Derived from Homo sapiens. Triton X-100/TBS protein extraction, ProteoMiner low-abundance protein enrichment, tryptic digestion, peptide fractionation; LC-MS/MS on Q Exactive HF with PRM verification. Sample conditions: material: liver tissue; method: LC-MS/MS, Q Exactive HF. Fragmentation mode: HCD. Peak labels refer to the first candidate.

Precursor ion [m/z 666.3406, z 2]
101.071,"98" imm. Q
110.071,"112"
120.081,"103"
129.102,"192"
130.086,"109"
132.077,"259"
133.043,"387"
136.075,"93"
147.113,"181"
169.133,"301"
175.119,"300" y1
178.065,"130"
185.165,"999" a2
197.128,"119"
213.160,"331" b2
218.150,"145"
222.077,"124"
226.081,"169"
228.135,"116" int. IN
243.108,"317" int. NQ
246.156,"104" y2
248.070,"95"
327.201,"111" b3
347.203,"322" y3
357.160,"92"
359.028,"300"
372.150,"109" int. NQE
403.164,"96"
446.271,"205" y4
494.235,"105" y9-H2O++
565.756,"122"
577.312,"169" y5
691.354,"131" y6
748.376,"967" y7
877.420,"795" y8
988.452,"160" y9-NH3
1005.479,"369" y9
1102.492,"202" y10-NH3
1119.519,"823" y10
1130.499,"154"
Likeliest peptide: VINQEGNMVTAR [very strong]
Molecular formula: C54H94N18O19S
Monoisotopic mass: 1330.6663 Da
Error: +0.2 ppm
Explained intensity: 67%
Source protein: Mitochondrial amidoxime-reducing component 1 (MTARC1, Q5VT66)
Measured neutral mass: 1330.667 Da
Order not shown by the fragments: V1-I2